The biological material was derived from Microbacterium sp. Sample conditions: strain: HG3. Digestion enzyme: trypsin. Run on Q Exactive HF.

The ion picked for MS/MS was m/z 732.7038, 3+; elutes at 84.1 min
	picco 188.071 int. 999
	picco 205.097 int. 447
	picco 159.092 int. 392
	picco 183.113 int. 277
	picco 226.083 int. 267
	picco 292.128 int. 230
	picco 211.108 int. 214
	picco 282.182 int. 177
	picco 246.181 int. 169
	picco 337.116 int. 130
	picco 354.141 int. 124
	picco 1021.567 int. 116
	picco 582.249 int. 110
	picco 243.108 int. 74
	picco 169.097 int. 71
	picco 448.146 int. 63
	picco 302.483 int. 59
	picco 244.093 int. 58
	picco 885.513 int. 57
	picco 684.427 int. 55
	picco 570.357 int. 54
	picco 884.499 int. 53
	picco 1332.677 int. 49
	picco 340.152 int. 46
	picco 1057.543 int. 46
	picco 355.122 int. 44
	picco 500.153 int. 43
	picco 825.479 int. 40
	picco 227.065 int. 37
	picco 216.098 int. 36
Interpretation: KLLSQPSASSWFKEEVSSW
Assignment confidence: 90%
PTMs: none | Formula: C101H150N24O31 | Theoretical neutral mass: 2195.0899 Da | Mass error: -0.1 ppm | Intensity explained: 27% | Bonds covered: 5 of 18 | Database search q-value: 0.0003 | Measured neutral mass: 2195.090 Da
Fragment annotation: 159.092 (immonium W); 205.097 (y1); 292.128 (y2); 570.357 (b5); 825.479 (b8); 1332.677 (b12)